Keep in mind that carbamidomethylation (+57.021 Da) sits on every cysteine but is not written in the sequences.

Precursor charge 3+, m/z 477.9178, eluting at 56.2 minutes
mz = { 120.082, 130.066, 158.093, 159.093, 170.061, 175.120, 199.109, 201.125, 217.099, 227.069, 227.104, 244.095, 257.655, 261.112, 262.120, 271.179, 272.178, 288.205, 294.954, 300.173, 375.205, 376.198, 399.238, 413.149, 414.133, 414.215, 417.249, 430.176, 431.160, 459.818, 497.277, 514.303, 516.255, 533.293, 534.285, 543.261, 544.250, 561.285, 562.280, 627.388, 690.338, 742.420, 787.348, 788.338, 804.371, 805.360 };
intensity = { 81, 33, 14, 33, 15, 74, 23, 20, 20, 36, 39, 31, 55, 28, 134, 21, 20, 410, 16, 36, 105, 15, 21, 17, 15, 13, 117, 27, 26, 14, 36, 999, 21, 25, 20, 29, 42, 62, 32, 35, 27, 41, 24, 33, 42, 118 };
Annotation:
175.120 → y1
288.205 → y2
417.249 → y3
514.303 → y4
257.655 → y4²⁺
627.388 → y5
742.420 → y6
262.120 → b2
375.205 → b3
561.285 → b4
805.360 → b6
158.093 → y1-NH3
271.179 → y2-NH3
399.238 → y3-H2O
497.277 → y4-NH3
787.348 → b6-H2O
788.338 → b6-NH3
533.293 → a4
199.109 → int PE-CO
227.104 → int PE
272.178 → int LW-CO
300.173 → int LW
414.215 → int NLW
431.160 → int WQ[Deamidated]D
543.261 → int NLWQ[Deamidated]
120.082 → imm F
159.093 → imm W
Interpretation: FNLWQ[Deamidated]DLPEIR
Match confidence: 99%
Alternative assignments: none close
Calculated monoisotopic mass: 1430.7194 Da; Precursor mass error: +8.5 ppm; Explained intensity: 85%; Bond coverage: 9 of 10; From protein: Ephexin-1 (NGEF, Q8N5V2); Position in protein: 249-259; Measured neutral mass: 1430.732 Da; Residues the ladder does not order: F1-N2

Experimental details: The sample comes from Homo sapiens. The proteins had been digested by trypsin. The fragmentation method was HCD.